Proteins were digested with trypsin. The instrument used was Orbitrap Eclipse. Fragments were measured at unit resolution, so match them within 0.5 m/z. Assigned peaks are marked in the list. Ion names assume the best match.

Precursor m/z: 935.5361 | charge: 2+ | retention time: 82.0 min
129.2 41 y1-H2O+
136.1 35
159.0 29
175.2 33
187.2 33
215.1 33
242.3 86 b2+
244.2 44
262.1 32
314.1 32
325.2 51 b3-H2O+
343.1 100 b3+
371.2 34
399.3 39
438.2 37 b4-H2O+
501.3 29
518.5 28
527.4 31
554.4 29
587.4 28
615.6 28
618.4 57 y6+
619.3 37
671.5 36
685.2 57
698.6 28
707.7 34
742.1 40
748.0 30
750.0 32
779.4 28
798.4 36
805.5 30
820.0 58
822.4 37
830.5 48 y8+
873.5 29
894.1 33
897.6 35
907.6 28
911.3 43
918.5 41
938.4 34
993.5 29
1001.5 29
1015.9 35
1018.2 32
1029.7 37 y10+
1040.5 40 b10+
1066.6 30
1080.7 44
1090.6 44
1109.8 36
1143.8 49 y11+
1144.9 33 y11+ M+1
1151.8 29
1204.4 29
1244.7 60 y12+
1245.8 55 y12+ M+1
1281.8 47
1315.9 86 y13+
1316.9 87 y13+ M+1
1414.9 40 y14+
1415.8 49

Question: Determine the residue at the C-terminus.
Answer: K, that is, lysine.

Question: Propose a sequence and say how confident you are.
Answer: LQTLVATNAQLVSELAAK (prob. 0.99)

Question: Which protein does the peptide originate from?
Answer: Trichohyalin, putative (TGME49_242790, S8GPD1), residues 1086 to 1103.

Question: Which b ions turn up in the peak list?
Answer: b2, b3 and b10.

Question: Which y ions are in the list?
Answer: y6, y8, y10, y11, y12, y13 and y14.